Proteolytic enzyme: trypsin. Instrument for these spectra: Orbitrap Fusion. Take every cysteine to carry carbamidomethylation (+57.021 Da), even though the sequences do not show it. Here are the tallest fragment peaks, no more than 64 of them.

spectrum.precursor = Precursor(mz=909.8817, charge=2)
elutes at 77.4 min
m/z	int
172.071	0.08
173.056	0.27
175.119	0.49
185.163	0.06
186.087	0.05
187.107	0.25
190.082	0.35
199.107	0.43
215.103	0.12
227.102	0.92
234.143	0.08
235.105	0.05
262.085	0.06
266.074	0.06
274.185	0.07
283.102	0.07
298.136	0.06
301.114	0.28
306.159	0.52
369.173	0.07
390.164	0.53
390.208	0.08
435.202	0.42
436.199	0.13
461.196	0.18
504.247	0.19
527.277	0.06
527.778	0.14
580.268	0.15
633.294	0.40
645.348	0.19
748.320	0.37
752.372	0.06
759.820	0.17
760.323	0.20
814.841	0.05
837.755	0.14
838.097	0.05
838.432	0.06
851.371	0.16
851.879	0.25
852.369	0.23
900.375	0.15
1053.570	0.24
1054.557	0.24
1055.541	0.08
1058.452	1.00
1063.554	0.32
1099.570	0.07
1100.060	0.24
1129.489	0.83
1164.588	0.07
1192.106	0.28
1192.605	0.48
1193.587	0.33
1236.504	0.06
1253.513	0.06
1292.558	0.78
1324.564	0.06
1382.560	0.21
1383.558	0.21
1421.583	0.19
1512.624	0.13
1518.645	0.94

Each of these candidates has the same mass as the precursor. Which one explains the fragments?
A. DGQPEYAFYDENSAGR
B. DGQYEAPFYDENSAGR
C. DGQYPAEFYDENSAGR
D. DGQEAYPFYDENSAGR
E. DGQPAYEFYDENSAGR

(A)
Matched b and y ion counts: 14 for A, 11 for B, 11 for C, 11 for D and 12 for E.

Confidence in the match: 99%
Identified fragments: {"173.056": "b2", "175.119": "y1", "186.087": "int. GQ", "199.107": "int. PE-CO", "227.102": "int. PE", "235.105": "int. YA", "283.102": "b3-H2O", "301.114": "b3", "390.164": "int. PEY", "390.208": "y4", "504.247": "y5", "633.294": "y6", "748.320": "y7", "759.820": "y13(2+)", "760.323": "y13(2+) isotope", "852.369": "y15(2+)", "1058.452": "y9", "1129.489": "y10", "1292.558": "y11", "1421.583": "y12", "1518.645": "y13"}